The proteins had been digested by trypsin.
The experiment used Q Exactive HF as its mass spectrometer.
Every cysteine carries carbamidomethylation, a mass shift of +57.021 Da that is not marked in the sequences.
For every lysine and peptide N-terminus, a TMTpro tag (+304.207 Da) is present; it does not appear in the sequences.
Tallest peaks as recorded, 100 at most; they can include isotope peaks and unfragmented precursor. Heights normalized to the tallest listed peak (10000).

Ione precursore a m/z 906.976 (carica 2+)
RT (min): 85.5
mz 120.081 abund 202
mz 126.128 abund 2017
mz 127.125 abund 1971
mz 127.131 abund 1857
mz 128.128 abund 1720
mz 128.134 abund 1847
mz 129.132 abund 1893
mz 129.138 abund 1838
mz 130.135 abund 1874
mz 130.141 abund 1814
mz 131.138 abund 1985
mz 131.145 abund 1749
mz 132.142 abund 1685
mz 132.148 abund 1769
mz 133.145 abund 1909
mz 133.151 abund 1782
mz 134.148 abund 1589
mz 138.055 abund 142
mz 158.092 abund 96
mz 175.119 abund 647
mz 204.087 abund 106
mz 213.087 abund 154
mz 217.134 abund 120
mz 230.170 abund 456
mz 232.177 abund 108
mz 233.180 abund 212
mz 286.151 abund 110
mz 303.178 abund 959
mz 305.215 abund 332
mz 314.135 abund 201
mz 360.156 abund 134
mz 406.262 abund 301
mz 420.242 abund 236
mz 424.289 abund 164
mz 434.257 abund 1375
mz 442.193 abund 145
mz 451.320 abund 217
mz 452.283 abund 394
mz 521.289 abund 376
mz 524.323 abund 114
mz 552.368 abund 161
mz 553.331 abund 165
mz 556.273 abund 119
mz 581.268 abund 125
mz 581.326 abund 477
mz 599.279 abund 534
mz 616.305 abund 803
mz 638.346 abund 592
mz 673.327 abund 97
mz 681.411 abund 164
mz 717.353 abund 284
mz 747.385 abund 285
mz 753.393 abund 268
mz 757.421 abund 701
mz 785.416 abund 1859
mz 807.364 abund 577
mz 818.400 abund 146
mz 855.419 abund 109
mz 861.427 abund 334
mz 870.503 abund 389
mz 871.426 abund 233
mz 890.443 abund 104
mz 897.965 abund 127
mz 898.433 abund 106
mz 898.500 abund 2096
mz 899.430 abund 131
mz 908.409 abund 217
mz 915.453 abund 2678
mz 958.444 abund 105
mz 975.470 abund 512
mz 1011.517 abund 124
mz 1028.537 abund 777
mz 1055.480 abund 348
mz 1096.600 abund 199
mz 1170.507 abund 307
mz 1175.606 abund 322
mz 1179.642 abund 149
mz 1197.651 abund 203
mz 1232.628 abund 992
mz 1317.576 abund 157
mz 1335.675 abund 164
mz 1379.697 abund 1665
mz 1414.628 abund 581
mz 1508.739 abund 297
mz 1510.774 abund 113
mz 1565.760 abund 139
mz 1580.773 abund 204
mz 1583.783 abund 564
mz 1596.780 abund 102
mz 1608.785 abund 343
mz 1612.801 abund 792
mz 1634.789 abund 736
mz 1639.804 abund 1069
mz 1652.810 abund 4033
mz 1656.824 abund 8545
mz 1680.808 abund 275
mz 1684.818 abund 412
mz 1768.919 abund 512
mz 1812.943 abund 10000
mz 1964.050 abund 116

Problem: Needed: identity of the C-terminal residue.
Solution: Arginine, R.

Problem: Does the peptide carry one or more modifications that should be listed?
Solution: Nope.

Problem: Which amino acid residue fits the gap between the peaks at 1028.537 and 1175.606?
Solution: Peak-to-peak difference 147.069; matches phenylalanine (F), residue mass 147.068.

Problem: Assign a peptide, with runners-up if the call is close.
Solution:
1. EFGFLPTTPSEQR	very strong, 99%

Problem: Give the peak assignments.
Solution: 120.081: imm(F) | 126.128: tag reporter | 127.125: tag reporter | 127.131: tag reporter | 128.128: tag reporter | 128.134: tag reporter | 129.132: tag reporter | 129.138: tag reporter | 130.135: tag reporter | 130.141: tag reporter | 131.138: tag reporter | 131.145: tag reporter | 132.142: tag reporter | 132.148: tag reporter | 133.145: tag reporter | 133.151: tag reporter | 134.148: tag reporter | 158.092: y1-NH3 | 175.119: y1 | 286.151: y2-NH3 | 303.178: y2 | 305.215: tag ion | 314.135: int PSE | 406.262: a1 | 434.257: b1 | 442.193: int PSEQ | 553.331: a2 | 581.326: b2 | 599.279: y5-NH3 | 616.305: y5 | 638.346: b3 | 717.353: y6 | 757.421: a4 | 785.416: b4 | 818.400: y7 | 870.503: a5 | 897.965: prec-H2O 2+ | 898.433: y8-NH3 | 898.500: b5 | 915.453: y8 | 1011.517: y9-NH3 | 1028.537: y9 | 1096.600: b7 | 1175.606: y10 | 1179.642: b8-H2O | 1197.651: b8 | 1232.628: y11 | 1379.697: y12 | 1510.774: b11 | 1812.943: prec